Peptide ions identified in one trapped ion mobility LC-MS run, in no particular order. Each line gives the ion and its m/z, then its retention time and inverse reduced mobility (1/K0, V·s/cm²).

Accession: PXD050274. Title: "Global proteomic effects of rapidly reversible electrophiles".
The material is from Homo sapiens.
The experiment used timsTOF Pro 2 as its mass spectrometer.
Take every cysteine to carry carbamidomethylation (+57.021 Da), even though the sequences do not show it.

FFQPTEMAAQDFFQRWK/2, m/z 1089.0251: 44.2 min, 1/K0 1.235
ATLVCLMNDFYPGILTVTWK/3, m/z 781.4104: 56.1 min, 1/K0 1.013
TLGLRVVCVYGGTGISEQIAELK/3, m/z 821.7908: 40.4 min, 1/K0 1.094
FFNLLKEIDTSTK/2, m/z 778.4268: 39.9 min, 1/K0 1.070
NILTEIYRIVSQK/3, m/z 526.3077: 49.7 min, 1/K0 0.815
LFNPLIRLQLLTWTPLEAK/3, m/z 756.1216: 52.2 min, 1/K0 1.001
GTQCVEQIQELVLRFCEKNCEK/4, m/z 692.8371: 40.8 min, 1/K0 0.878
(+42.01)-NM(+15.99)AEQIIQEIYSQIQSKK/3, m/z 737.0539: 53.8 min, 1/K0 0.961
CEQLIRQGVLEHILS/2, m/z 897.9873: 37.5 min, 1/K0 1.133
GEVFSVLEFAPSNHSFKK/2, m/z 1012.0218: 36.2 min, 1/K0 1.213
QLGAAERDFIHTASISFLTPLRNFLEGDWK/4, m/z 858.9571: 54.2 min, 1/K0 1.116
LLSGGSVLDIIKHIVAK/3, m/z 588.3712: 48.2 min, 1/K0 0.876
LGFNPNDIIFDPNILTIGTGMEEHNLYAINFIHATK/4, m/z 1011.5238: 52.9 min, 1/K0 1.184
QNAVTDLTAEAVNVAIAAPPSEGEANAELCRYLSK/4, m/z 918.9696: 45.6 min, 1/K0 1.136
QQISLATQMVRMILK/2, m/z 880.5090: 45.3 min, 1/K0 1.196
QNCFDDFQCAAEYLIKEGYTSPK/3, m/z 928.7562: 45.3 min, 1/K0 1.122
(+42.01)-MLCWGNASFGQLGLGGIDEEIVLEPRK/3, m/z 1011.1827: 53.8 min, 1/K0 1.195
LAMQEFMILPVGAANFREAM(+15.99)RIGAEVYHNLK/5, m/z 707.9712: 48.1 min, 1/K0 0.946
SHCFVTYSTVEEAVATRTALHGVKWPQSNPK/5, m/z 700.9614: 35.2 min, 1/K0 0.992
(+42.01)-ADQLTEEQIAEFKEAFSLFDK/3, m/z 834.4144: 55.0 min, 1/K0 1.028
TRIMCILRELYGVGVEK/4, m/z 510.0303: 40.9 min, 1/K0 0.762
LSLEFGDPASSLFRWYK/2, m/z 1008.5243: 46.6 min, 1/K0 1.192
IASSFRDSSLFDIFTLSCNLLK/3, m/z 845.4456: 53.9 min, 1/K0 1.073
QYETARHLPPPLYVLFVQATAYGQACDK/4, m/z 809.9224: 47.3 min, 1/K0 1.065